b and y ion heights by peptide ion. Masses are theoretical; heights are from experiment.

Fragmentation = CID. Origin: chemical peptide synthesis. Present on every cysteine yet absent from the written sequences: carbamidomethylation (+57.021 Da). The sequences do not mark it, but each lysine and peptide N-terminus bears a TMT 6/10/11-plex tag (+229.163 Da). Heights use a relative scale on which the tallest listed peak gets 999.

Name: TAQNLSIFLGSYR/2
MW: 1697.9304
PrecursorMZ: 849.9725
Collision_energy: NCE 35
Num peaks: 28
331.218 329 b1
338.182 49 y2
402.255 366 b2
425.214 61 y3
471.756 12 y8++
482.236 256 y4
528.298 24 y9++
530.314 512 b3
585.319 244 y10++
595.320 353 y5
644.357 792 b4
649.349 37 y11++
684.867 61 y12++
742.388 695 y6
757.441 975 b5
844.473 12 b6
855.472 158 y7
942.504 901 y8
957.557 999 b7
1055.588 426 y9
1104.625 853 b8
1169.631 524 y10
1217.709 426 b9
1274.731 110 b10
1297.690 548 y11
1361.763 146 b11
1368.727 755 y12
1524.826 219 b12

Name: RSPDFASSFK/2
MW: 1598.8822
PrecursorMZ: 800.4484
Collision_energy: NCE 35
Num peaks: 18
376.276 100 y1
386.271 110 b1
473.303 30 b2
523.344 70 y2
570.356 30 b3
610.376 70 y3
685.383 909 b4
697.408 90 y4
768.445 100 y5
832.451 30 b5
903.489 40 b6
915.514 999 y6
990.521 20 b7
1030.541 30 y7
1077.553 20 b8
1127.593 180 y8
1214.625 190 y9
1224.621 60 b9

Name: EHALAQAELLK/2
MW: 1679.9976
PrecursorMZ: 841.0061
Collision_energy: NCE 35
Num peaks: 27
359.213 470 b1
376.276 709 y1
440.248 20 b6++
475.766 80 b7++
489.360 380 y2
496.272 420 b2
540.288 240 b8++
567.309 749 b3
593.374 20 y9++
596.830 50 b9++
602.444 500 y3
653.372 60 b10++
661.903 270 y10++
680.393 759 b4
731.486 380 y4
751.430 699 b5
802.524 619 y5
879.489 500 b6
930.582 390 y6
950.526 290 b7
1001.619 999 y7
1079.568 450 b8
1114.703 759 y8
1185.740 529 y9
1192.652 430 b9
1305.736 529 b10
1322.799 390 y10

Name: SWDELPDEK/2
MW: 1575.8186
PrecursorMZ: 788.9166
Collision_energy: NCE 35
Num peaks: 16
317.202 80 b1
376.276 220 y1
503.282 50 b2
505.318 999 y2
618.308 909 b3
620.345 150 y3
717.398 629 y4
747.351 370 b4
830.482 180 y5
860.435 410 b5
957.488 10 b6
959.525 370 y6
1072.515 340 b7
1074.552 360 y7
1201.557 40 b8
1260.631 20 y8

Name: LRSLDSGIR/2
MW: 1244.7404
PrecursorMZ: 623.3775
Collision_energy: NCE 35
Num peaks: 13
407.753 40 b5++
432.257 959 y4
479.780 20 b7++
499.355 20 b2
536.322 50 b8++
547.283 10 y5
586.387 10 b3
660.367 10 y6
699.471 10 b4
747.400 40 y7
814.498 999 b5
958.552 20 b7
1071.636 70 b8

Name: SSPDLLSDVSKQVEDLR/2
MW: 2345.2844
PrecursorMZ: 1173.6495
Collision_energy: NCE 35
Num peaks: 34
403.230 38 y3
404.234 114 b2
602.348 13 y8++
616.314 658 b4
631.341 51 y5
651.883 63 y9++
729.398 164 b5
759.400 63 y6
809.454 38 y12++
842.482 215 b6
858.483 51 b12++
865.996 594 y13++
908.017 63 b13++
923.510 25 y14++
929.514 76 b7
972.538 379 b14++
1015.552 341 y16++
1030.052 228 b15++
1044.541 974 b8
1086.594 164 b16++
1116.657 152 y7
1143.609 430 b9
1203.689 164 y8
1230.641 51 b10
1302.758 999 y9
1417.785 126 y10
1504.817 253 y11
1587.899 101 b11
1617.901 202 y12
1715.958 76 b12
1730.985 683 y13
1815.026 76 b13
1943.065 190 y15
1944.069 303 b14

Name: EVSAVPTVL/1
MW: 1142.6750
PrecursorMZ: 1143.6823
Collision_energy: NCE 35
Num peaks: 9
359.213 30 b1
458.281 30 b2
545.313 100 b3
616.350 350 b4
715.419 999 b5
785.477 10 y8
812.472 30 b6
913.519 80 b7
1012.588 410 b8